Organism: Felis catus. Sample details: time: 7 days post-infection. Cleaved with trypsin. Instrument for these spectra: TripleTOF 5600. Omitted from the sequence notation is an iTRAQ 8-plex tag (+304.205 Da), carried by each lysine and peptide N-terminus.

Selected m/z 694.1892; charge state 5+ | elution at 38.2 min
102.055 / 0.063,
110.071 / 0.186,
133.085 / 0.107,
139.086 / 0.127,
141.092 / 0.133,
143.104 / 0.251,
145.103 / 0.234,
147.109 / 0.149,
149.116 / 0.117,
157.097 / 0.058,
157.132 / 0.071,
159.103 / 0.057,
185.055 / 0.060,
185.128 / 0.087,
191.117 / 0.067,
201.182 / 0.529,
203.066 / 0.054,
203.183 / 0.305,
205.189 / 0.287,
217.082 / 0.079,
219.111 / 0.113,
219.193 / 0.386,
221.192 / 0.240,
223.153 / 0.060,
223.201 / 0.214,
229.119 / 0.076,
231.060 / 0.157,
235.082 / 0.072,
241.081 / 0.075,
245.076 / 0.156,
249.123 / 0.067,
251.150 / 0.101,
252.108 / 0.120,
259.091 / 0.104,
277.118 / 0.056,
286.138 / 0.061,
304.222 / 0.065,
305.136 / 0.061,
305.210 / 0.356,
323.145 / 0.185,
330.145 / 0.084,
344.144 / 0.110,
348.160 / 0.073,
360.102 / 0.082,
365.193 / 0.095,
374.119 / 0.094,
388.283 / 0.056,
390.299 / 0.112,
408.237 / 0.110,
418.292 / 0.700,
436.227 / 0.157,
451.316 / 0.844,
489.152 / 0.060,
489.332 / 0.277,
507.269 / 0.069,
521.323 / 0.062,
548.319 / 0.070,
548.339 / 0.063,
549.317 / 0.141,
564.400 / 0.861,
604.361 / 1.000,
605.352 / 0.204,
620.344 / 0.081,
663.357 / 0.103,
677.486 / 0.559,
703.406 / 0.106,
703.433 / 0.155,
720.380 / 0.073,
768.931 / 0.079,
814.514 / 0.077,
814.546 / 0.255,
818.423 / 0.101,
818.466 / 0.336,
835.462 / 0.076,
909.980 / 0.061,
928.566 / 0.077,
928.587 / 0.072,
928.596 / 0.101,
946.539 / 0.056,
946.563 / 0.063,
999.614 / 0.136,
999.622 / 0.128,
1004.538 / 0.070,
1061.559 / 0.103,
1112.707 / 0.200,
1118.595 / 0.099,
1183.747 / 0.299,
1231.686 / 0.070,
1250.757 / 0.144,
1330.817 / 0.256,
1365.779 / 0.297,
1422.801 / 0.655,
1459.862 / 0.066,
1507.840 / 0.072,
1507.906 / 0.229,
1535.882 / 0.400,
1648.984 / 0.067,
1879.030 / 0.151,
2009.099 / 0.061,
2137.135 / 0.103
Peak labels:
604.361 b3
564.400 y2
451.316 y1
418.292 b1
1422.801 b8
677.486 y3
1535.882 b9
305.210 tag ion
818.466 b5
1183.747 y8
1365.779 b7
489.332 b2
1330.817 y9
814.546 y4
605.352 int. KDG
1112.707 y7
110.071 immonium H
323.145 int. ANH
231.060 int. DD
436.227 int. LANH
245.076 int. DE
703.433 b4
1879.030 b12
1250.757 b6
999.622 y6
252.108 int. NH
219.111 int. FA
390.299 a1
344.144 int. LDD
259.091 int. EE
663.357 int. DKD
2137.135 b14
251.150 int. HL
365.193 int. NHL
374.119 int. DEE
185.128 int. AL
360.102 int. DDE
217.082 int. DE-CO
229.119 int. LD
241.081 int. EE-H2O
720.380 int. DKDG
928.587 y5
157.132 int. AL-CO
1004.538 b13 2+
191.117 int. FA-CO
249.123 int. EF-CO
1648.984 b10
1459.862 y10
548.339 y7-NH3 2+
102.055 immonium E
286.138 int. ADV
909.980 y13 2+
223.153 int. HL-CO
277.118 int. EF
203.066 int. DD-CO
Peptide: LADVDKDGLLDDEEFALANHLIK (very strong, 99%)
Mods: only the fixed ones
Molecular formula: C134[13C]21H252N37[15N]3O48
Error: -0.8 ppm
Explained intensity: 66%
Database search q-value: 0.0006
Residues the ladder does not order: none